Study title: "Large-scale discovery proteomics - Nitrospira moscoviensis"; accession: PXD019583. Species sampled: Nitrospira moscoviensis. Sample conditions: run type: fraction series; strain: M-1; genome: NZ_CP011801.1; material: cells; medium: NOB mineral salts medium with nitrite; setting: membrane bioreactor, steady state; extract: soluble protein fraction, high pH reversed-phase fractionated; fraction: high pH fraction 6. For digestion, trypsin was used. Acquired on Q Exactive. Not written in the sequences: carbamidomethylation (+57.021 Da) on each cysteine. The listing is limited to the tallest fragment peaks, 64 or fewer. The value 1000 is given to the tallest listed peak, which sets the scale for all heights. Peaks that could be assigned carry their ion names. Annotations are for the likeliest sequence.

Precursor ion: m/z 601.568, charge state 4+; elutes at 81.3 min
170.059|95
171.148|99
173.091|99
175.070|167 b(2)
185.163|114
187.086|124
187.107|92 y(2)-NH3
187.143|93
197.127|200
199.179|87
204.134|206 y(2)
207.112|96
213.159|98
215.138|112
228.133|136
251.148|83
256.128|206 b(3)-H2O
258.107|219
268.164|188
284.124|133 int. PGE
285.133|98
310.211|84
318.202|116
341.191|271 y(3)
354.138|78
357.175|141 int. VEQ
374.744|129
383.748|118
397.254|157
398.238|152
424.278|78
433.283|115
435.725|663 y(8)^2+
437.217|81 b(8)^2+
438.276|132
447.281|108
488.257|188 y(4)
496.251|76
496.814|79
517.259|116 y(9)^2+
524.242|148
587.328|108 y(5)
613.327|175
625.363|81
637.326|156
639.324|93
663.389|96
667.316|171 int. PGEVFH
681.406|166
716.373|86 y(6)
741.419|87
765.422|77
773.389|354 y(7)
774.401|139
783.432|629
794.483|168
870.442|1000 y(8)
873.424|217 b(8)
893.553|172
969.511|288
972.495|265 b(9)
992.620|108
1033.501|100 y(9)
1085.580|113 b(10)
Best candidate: SSVEQKVDVLLTAYPGEVFHGK
Probability: 99%
Other candidates: none
PTMs: none
Explained intensity: 44%
Bonds covered: 12 of 21
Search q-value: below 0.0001
Protein: Putative Heavy metal efflux system, membrane fusion protein (NITMOv2_2615, A0A0K2GDK0)
Order taken from the database: V3-D8, L11-A13, G21-K22
Probable second peptide in the scan: EKRPAVIVVQEWWGLTDHIK/4 at m/z 601.83, with 397.254 -> y(3) | 613.327 -> y(5) | 783.432 -> y(7) | 794.483 -> b(7) | 893.553 -> b(8) | 969.511 -> y(8) | 992.620 -> b(9)